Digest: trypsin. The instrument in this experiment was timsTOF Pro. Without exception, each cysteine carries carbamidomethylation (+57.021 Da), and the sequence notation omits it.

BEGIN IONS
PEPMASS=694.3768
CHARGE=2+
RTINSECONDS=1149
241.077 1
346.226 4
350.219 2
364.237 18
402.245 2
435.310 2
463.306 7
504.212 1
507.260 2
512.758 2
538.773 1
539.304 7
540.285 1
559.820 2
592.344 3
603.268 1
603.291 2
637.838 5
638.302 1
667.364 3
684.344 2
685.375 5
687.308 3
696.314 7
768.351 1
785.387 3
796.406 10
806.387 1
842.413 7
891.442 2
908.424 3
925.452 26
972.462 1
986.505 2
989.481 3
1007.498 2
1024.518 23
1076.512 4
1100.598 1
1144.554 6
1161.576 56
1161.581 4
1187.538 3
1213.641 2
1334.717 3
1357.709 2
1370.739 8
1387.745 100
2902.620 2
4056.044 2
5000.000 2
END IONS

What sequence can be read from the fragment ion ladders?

Neutral mass 1386.739 Da (precursor m/z 694.3768, 2+).

y series, C-terminal residue first, counted from water plus a proton (19.018):
y? 402.245: +383.227 = a gap, left open
y? 539.304: +137.059 = H
y? 667.364: +128.060 = Q
y? 796.406: +129.042 = E
y? 925.452: +129.046 = E
y? 1024.518: +99.066 = V
y? 1161.576: +137.058 = H
Step from the final y ion to the whole peptide (MH+): 226.17 = perhaps L/I + L/I

For the b series, read from the N-terminus and start from a proton (1.007):
b? 364.237: +363.230 = a gap, left open
b? 463.306: +99.069 = V
b? 592.344: +129.038 = E
b? 986.505: +394.161 = a gap, left open
b? 1213.641: +227.136 = maybe A + R, or L/I + N, or Q + V; order not shown
From the end of the b ladder to the whole peptide (MH+, less water): 156.09 = R

What the steps support is <gap 226.17>HVEEQH<gap 227.136>R; they leave the rest open.

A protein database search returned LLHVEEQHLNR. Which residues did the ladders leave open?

LL weighs 226.168, for the gap of 226.17.
LN weighs 227.127, for the gap of 227.136.
Total: 1386.737 Da calculated, 1386.739 Da from the precursor.

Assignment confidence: almost certain
Ion assignments:
y(3)	402.25
y(4)	539.30
y(5)	667.36
y(6)	796.41
y(7)	925.45
y(8)	1024.52
y(8)²⁺	512.76
y(9)	1161.58
y(10)²⁺	637.84
b(3)	364.24
b(4)	463.31
b(5)	592.34
b(8)	986.51
b(10)	1213.64
y(7)-NH3	908.42
y(8)-NH3	1007.50
y(9)-NH3	1144.55
b(3)-H2O	346.23
a(4)	435.31
prec-H2O²⁺	685.38
prec	1387.75
internal LHV	350.22